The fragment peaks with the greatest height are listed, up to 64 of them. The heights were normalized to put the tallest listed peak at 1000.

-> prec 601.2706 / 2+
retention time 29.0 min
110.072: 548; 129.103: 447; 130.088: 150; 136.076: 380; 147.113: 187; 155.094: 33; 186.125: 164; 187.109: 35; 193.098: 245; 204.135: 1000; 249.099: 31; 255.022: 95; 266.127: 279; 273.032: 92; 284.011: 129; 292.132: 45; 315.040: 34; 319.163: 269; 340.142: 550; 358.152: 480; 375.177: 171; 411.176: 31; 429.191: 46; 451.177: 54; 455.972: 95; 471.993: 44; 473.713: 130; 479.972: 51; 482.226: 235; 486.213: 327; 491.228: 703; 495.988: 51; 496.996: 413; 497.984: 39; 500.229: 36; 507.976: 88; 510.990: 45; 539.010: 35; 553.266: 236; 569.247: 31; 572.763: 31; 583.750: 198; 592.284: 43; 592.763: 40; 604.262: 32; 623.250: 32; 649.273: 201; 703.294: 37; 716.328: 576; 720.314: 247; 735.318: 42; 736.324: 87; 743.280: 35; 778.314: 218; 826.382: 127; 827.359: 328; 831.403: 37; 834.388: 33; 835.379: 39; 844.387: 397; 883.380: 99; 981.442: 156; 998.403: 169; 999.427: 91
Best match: GYHQYAYDGK
Assignment confidence: 0.99
Mods: none; Precursor error: +5.5 ppm; Bonds covered: 9 of 9; Order taken from the database: none
Peak annotations: y1 147.113; y2 204.135; y3 319.163; y4 482.226; y5 553.266; y6 716.328; y7 844.387; y8 981.442; y8(2+) 491.228; y9(2+) 572.763; b3 358.152; b4 486.213; b5 649.273; b6 720.314; b7 883.380; b8 998.403; y1-H2O 129.103; y1-NH3 130.088; y2-H2O 186.125; y2-NH3 187.109; y7-H2O 826.382; y7-NH3 827.359; b3-H2O 340.142; b6-NH3 703.294; a2 193.098; parent-NH3(2+) 592.763; int HQ 266.127; int QY 292.132; int YHQ 429.191; int HQYA 500.229; imm(H) 110.072; imm(Y) 136.076

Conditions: The biological source of the sample is Homo sapiens. MS2 fragmentation method: HCD.